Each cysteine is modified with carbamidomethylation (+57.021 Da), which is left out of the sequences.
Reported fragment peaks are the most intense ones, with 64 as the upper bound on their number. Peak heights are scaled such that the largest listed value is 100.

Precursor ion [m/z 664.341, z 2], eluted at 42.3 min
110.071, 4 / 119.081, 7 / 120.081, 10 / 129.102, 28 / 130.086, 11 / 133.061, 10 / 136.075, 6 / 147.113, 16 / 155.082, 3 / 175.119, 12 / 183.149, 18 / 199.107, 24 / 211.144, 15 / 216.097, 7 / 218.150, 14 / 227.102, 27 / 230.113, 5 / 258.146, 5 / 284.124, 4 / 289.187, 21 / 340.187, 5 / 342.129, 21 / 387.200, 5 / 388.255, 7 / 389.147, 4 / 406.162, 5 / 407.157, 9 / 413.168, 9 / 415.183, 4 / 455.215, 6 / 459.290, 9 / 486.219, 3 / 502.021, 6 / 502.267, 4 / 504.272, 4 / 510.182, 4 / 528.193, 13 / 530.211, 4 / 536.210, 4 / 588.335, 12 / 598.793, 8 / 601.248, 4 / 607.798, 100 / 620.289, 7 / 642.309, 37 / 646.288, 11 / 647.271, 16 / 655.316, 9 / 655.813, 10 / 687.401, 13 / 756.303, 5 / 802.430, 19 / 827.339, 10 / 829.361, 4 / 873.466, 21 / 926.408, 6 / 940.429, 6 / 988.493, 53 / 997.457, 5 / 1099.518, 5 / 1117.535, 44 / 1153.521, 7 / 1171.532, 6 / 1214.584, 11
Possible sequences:
1. LPEDADVEAVAAK (0.99)
Modifications: none | Calculated monoisotopic mass: 1326.6667 Da | Explained intensity: 67% | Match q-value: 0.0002 | Stretches of unproven order: none
Peaks accounted for:
mz,ion
129.102,y1-H2O
130.086,y1-NH3
147.113,y1
183.149,a2
199.107,int PE-CO
211.144,b2
218.150,y2
227.102,int PE
289.187,y3
340.187,b3
342.129,int PED
388.255,y4
413.168,int PEDA
415.183,int ADVE
455.215,b4
459.290,y5
528.193,int PEDAD
588.335,y6
598.793,y12-H2O++
607.798,y12++
687.401,y7
802.430,y8
873.466,y9
940.429,b9
988.493,y10
1099.518,y11-H2O
1117.535,y11
1214.584,y12

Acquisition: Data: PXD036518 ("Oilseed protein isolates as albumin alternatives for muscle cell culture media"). Peptides were produced with trypsin as the protease. These are HCD spectra acquired on Orbitrap Exploris 480.